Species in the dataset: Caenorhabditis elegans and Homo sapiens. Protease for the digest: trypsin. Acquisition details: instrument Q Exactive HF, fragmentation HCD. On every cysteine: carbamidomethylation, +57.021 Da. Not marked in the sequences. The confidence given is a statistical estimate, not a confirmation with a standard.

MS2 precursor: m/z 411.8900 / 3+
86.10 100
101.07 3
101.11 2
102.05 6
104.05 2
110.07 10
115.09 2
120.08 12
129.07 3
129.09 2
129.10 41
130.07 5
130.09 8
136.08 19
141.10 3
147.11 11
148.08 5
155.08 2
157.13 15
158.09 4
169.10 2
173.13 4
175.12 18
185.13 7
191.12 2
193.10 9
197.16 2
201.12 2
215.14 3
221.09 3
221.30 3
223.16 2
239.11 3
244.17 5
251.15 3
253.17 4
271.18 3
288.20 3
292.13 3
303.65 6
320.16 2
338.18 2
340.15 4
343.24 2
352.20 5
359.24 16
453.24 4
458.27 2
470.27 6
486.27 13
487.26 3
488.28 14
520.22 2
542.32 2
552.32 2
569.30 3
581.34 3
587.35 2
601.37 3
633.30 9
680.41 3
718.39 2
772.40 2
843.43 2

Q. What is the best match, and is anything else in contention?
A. LRSEM(ox)IEAIR (prob. 0.99)

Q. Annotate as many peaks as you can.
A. 175.12 (y1); 288.20 (y2); 359.24 (y3); 488.28 (y4); 601.37 (y5); 486.27 (b4); 633.30 (b5); 158.09 (y1-17); 271.18 (y2-17); 470.27 (y4-18); 253.17 (b2-17); 569.30 (b5-64); 458.27 (a4); 157.13 (int(AI-28)); 185.13 (int(AI)); 520.22 (int(RSEM(ox))); 86.10 (Imm-L/I); 102.05 (Imm-E); 104.05 (Imm-M)

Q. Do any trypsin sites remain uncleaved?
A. missed=1; after R2.

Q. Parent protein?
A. Pumilio homolog 3 (PUM3, Q15397, Homo sapiens), residues 343 to 352.

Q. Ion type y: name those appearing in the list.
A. y1, y2, y3, y4 and y5.

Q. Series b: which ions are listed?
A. b4 and b5.